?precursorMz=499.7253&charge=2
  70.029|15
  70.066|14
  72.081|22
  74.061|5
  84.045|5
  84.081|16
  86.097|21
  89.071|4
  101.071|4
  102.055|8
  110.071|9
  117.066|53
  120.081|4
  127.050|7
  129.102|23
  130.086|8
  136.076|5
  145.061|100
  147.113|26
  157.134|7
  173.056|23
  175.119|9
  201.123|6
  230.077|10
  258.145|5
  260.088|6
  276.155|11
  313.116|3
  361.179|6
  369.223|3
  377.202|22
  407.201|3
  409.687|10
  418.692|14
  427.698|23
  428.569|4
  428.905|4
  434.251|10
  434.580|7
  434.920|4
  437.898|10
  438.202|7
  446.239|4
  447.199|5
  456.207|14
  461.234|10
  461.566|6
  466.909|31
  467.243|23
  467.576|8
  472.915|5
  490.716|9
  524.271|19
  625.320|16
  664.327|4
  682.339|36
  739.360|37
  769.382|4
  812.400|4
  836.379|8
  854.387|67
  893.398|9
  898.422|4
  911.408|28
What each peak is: y1 +K 147.113 | y2 +E 276.155 | y3 +T 377.202 | y4 +F 524.271 | y5 +T 625.320 | y6 +G 682.339 | y7 +G 739.360 | y8 +N(+0.98) 854.387 | y8²⁺ 427.698 | y9 +G 911.408 | y9²⁺ 456.207 | b2 +SG 145.061 | b3 +N(+0.98) 260.088 | y1-H2O 129.102 | y1-NH3 130.086 | y2-H2O 258.145 | y6-H2O 664.327 | y7-H2O²⁺ 361.179 | y8-H2O 836.379 | y8-H2O²⁺ 418.692 | y9-H2O 893.398 | y9-H2O²⁺ 447.199 | b2-H2O 127.050 | a2 117.066 | precursor-H2O²⁺ 490.716 | internal-GN(+0.98) 173.056 | internal-GN(+0.98)G 230.077 | imm(T) 74.061 | imm(E-H2O) 84.045 | imm(K-NH3) 84.081 | imm(E) 102.055 | imm(F) 120.081
Peptide: SGN(+0.98)GGTFTEK (99%)
Share of listed intensity explained: 69%
Cleavages seen: 9 of 9
Protein match: cGMP-specific 3',5'-cyclic phosphodiesterase (PDE5A, O76074)
Position in protein: 289-298
Precursor neutral mass: 997.436 Da
Order not fixed by the main ion series: none

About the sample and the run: Biological source: Homo sapiens. MS2 fragmentation method: HCD.